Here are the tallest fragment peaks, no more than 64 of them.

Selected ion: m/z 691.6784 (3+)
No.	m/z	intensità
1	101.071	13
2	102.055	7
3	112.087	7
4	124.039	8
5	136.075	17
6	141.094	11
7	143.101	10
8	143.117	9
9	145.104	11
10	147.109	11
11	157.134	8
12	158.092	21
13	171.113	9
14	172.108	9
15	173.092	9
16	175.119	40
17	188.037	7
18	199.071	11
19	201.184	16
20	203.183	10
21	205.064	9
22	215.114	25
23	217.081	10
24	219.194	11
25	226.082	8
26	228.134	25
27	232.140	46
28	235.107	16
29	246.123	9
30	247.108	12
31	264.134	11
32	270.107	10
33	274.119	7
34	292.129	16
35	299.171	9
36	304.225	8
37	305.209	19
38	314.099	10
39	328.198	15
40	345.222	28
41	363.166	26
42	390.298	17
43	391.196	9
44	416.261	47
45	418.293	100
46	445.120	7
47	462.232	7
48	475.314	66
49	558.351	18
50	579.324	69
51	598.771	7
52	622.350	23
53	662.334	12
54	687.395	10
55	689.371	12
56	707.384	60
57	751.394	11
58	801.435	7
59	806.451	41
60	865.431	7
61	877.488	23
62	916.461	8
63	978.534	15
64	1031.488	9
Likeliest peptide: [iTRAQ8plex]-LGM[Oxidation]ENDDTAVQYAIGR
Confidence: very strong, 99%
Chemical formula: C80[13C]7H141N24[15N]O31S | Error: -0.8 ppm | Matched intensity: 82% | Backbone bonds with an ion: 14 of 15 | From protein: Cleavage stimulation factor subunit 1 (Cstf1, Q5BJQ6) | Measured neutral mass: 2072.013 Da | Residues whose order the peaks leave open: none
Interpreted peaks:
101.071: immonium Q
102.055: immonium E
112.087: immonium R-NH3
136.075: immonium Y
143.117: internal AV-CO
158.092: y1-NH3
171.113: internal AV
173.092: internal TA
175.119: y1
199.071: internal DT-H2O
205.064: internal GM[Oxidation]
215.114: y2-NH3
217.081: internal DT
228.134: internal VQ
232.140: y2
235.107: internal YA
264.134: internal QY-CO
292.129: internal QY
299.171: internal AVQ
305.209: intact tag
328.198: y3-NH3
345.222: y3
363.166: internal QYA
390.298: a1
391.196: internal VQY
416.261: y4
418.293: b1
462.232: internal AVQY
475.314: b2
558.351: b3-CH4SO
579.324: y5
622.350: b3
687.395: b4-CH4SO
707.384: y6
751.394: b4
801.435: b5-CH4SO
806.451: y7
865.431: b5
877.488: y8
916.461: b6-CH4SO
978.534: y9
1031.488: b7-CH4SO

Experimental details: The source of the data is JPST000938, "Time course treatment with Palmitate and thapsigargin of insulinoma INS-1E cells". Sampled organism(s): Rattus rattus. The sample: material: INS-1E insulinoma cells; strain: INS-1E. The sample was digested using trypsin. Fragmentation by HCD; spectra measured on LTQ Orbitrap Velos.